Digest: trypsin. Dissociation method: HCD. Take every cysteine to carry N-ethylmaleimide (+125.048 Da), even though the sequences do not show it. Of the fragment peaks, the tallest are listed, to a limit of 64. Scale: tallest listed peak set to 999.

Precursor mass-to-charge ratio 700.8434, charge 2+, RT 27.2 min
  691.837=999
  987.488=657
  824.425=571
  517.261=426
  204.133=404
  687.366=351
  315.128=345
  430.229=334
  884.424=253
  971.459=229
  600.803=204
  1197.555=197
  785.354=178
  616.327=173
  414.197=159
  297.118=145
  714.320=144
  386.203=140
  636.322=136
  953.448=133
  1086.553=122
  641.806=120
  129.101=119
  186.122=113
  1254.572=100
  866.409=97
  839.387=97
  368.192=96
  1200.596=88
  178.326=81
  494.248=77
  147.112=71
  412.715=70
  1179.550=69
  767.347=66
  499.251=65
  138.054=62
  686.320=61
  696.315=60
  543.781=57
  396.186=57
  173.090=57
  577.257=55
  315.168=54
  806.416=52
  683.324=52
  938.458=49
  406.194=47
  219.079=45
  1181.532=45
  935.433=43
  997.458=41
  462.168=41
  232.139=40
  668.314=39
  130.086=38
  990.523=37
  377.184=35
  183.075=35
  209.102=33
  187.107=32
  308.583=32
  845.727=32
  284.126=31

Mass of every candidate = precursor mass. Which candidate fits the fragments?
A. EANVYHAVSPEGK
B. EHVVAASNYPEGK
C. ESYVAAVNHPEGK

Candidate A: EANVYHAVSPEGK.

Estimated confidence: secure
Fragment annotation:
147.112 → y1
204.133 → y2
430.229 → y4
517.261 → y5
616.327 → y6
687.366 → y7
824.425 → y8
412.715 → y8^2
987.488 → y9
494.248 → y9^2
1086.553 → y10
543.781 → y10^2
1200.596 → y11
600.803 → y11^2
636.322 → y12^2
315.128 → b3
414.197 → b4
577.257 → b5
714.320 → b6
785.354 → b7
884.424 → b8
971.459 → b9
1197.555 → b11
1254.572 → b12
129.101 → y1-18
130.086 → y1-17
186.122 → y2-18
187.107 → y2-17
315.168 → y3-18
499.251 → y5-18
806.416 → y8-18
183.075 → b2-18
297.118 → b3-18
396.186 → b4-18
696.315 → b6-18
767.347 → b7-18
866.409 → b8-18
953.448 → b9-18
1179.550 → b11-18
173.090 → a2
386.203 → a4
686.320 → a6
691.837 → p-18^2
209.102 → internal HA
284.126 → internal PEG
377.184 → internal NVY